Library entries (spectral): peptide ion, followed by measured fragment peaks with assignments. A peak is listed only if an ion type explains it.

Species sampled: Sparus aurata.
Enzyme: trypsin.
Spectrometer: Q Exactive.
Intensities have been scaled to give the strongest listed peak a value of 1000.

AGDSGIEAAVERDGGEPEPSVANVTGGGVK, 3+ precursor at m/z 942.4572
[199.107 145] [EP-CO internal]
[216.097 124] [a3]
[227.102 288] [EP internal]
[240.133 111] [SGI-H2O internal]
[242.149 177] [AAV internal]
[244.092 202] [b3]
[258.144 189] [SGI internal]
[370.134 129] [b5-H2O]
[388.144 289] [b5]
[417.244 160] [y5]
[501.229 232] [b6]
[518.291 186] [y6]
[543.299 605] [y12++]
[731.400 192] [y8]
[802.441 337] [y9]
[901.510 113] [y10]
[913.457 161] [y19++]
[977.979 226] [y20++]
[988.540 216] [y11]
[1027.504 169] [y21++]
[1063.027 418] [y22++]
[1085.591 1000] [y12]
[1098.542 424] [y23++]
[1163.068 746] [y24++]
[1248.120 135] [y26++]
[1271.580 148] [b13]
[1311.682 351] [y14]
[1514.666 629] [b16]
[1740.756 167] [b18]
Confidence: 99%

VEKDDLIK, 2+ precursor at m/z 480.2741
[72.081 166] [imm(V)]
[84.045 132] [imm(E-H2O)]
[84.081 396] [imm(K-NH3)]
[86.097 1000] [imm(L/I)]
[88.039 195] [imm(D)]
[102.055 40] [imm(E)]
[129.102 615] [y1-H2O]
[130.086 288] [y1-NH3]
[147.112 455] [y1]
[201.122 728] [a2]
[229.117 96] [b2]
[260.195 97] [y2]
[285.133 33] [b5-H2O++]
[344.143 45] [DDL internal]
[357.703 46] [y6-NH3++]
[366.216 66] [y6++]
[373.279 37] [y3]
[472.237 66] [b4]
[585.320 34] [y5-H2O]
[587.264 59] [b5]
[603.331 96] [y5]
[700.344 35] [b6]
[731.425 98] [y6]
Confidence: 99%